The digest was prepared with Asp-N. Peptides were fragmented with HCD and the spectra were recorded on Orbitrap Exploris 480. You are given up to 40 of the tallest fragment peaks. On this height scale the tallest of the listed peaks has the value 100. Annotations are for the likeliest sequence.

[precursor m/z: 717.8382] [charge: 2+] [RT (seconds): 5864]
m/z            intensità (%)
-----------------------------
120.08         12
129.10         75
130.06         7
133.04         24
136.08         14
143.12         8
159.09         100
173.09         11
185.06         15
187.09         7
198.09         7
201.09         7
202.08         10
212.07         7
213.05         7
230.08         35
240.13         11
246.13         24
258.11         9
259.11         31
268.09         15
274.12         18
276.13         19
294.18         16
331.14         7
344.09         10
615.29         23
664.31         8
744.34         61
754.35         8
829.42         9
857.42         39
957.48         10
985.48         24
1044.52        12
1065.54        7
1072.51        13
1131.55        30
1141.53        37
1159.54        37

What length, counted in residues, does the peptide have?
Length: 12 residues.

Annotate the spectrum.
276.13 y2 | 615.29 b5 | 744.34 b6 | 857.42 b7 | 985.48 b8 | 1072.51 b9 | 1159.54 b10 | 1141.53 b10-H2O | 664.31 b11-H2O++ | 829.42 a7 | 957.48 a8 | 1044.52 a9 | 1131.55 a10 | 274.12 int SW | 159.09 imm W

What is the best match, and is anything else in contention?
(ac)-MRVADEIQSSWA
Reliability: very strong, 99%
Alternative assignments: none found

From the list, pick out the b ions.
b5, b6, b7, b8, b9 and b10.